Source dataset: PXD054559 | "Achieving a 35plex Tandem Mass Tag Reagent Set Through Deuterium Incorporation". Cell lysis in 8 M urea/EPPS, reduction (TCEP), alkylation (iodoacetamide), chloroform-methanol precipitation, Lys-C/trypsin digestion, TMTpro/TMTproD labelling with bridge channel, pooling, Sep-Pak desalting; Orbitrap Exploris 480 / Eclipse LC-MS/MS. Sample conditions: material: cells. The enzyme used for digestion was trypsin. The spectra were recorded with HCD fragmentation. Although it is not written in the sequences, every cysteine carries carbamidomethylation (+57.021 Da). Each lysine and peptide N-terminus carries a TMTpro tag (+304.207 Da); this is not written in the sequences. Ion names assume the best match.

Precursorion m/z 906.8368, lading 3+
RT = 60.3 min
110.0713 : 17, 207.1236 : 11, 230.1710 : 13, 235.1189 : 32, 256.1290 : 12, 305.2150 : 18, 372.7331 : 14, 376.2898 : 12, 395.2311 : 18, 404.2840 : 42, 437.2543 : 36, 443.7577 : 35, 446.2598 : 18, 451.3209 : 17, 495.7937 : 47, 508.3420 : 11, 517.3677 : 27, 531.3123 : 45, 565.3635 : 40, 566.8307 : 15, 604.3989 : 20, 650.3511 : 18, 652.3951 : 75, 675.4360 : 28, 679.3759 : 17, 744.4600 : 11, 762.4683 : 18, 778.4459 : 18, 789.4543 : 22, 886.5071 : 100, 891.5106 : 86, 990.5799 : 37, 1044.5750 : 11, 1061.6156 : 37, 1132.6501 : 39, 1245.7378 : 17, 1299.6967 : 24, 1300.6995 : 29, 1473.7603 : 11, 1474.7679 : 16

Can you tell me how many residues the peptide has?
23 residues long.

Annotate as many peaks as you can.
451.3209 -> y1 | 508.3420 -> y2 | 565.3635 -> y3 | 652.3951 -> y4 | 789.4543 -> y5 | 395.2311 -> y5++ | 886.5071 -> y6 | 443.7577 -> y6++ | 1044.5750 -> y8 | 1299.6967 -> y11 | 650.3511 -> y11++ | 1473.7603 -> y13 | 404.2840 -> b1 | 517.3677 -> b2 | 604.3989 -> b3 | 675.4360 -> b4 | 762.4683 -> b5 | 891.5106 -> b6 | 990.5799 -> b7 | 1061.6156 -> b8 | 1132.6501 -> b9 | 1245.7378 -> b10 | 744.4600 -> b5-H2O | 376.2898 -> a1 | 207.1236 -> internal PH-CO | 235.1189 -> internal PH | 256.1290 -> internal SPA | 110.0713 -> imm. H | 305.2150 -> whole tag | 1300.6995 -> y11 M+1 | 1474.7679 -> y13 M+1

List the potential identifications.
{"VLSASEVAALSSPASSAPHSGGK": "99%"}

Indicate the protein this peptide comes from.
Chromodomain-helicase-DNA-binding protein 8 (CHD8, Q9HCK8), residues 421 to 443.

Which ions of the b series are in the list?
b1, b2, b3, b4, b5, b6, b7, b8, b9 and b10.

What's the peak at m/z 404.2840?
The annotation at m/z 404.2840 is b1, which stands for the first residue (V), charge 1+.

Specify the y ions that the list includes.
y1, y2, y3, y4, y5, y6, y8, y11 and y13.